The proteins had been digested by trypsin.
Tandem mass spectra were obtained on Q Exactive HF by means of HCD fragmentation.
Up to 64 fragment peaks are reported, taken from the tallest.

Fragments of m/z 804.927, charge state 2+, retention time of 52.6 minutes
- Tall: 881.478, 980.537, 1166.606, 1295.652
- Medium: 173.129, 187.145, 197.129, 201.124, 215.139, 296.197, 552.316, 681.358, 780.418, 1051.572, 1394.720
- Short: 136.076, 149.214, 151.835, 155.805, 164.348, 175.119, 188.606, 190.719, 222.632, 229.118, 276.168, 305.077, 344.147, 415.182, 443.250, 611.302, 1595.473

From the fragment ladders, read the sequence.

With a charge of 2+, the precursor at m/z 804.927 amounts to 1607.839 Da as a neutral molecule.

y ions: C-terminus first, starting mass water plus a proton (19.018):
y1 175.119: +156.101 = R
y2 276.168: +101.049 = T
y4 552.316: +276.148 = possibly L/I + Y (order not shown)
y5 681.358: +129.042 = E
y6 780.418: +99.060 = V
y7 881.478: +101.060 = T
y8 980.537: +99.059 = V
y9 1051.572: +71.035 = A
y10 1166.606: +115.034 = D
y11 1295.652: +129.046 = E
y12 1394.720: +99.068 = V
Remaining mass between the last y ion and MH+: 214.13 = possibly L/I + T (order not shown)

Stepping through the b ions from the N-terminus, beginning from a proton (1.007):
b2 215.139: +214.132 = possibly L/I + T (order not shown)
b4 443.250: +228.111 = possibly D + L/I, or E + V, or M + P (order not shown)

What the steps support is [gap 214.132]VEDAVTVE[gap 276.148]TR; they leave the rest open.

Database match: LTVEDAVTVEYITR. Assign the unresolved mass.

214.132: LT, 214.132 by calculation
276.148: YI, 276.147 by calculation
Peptide mass: 1607.841 Da (calculated).

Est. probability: 99%
Fragment assignments: 136.076 = imm. Y | 173.129 = TV-CO internal | 175.119 = y1 | 187.145 = a2 | 197.129 = b2-H2O | 201.124 = TV internal | 215.139 = b2 | 229.118 = VE internal | 276.168 = y2 | 296.197 = b3-H2O | 344.147 = VED internal | 415.182 = VEDA internal | 443.250 = b4 | 552.316 = y4 | 611.302 = b6-H2O | 681.358 = y5 | 780.418 = y6 | 881.478 = y7 | 980.537 = y8 | 1051.572 = y9 | 1166.606 = y10 | 1295.652 = y11 | 1394.720 = y12